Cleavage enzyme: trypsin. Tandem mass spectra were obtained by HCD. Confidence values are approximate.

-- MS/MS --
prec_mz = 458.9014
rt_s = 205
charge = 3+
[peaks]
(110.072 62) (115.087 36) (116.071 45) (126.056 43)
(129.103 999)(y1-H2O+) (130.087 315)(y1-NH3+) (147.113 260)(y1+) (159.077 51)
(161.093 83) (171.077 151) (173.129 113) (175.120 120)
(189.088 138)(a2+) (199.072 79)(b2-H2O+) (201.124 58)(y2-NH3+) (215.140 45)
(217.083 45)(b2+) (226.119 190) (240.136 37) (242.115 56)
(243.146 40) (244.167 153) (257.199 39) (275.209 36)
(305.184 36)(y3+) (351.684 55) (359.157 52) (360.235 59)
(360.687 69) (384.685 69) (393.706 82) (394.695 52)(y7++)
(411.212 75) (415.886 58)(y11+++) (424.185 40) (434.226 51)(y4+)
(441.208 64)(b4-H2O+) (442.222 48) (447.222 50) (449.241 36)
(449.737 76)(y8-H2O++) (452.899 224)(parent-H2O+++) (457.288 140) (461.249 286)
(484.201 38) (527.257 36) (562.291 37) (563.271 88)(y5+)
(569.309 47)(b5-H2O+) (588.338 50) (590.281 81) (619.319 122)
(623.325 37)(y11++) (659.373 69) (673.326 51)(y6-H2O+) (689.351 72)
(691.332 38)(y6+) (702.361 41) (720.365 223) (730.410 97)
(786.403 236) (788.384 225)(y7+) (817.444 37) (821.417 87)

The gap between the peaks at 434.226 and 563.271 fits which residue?
The gap is 129.045, which matches glutamate (E), residue mass 129.043.

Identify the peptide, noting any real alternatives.
* ESNKKPQEESAK - confident, 99%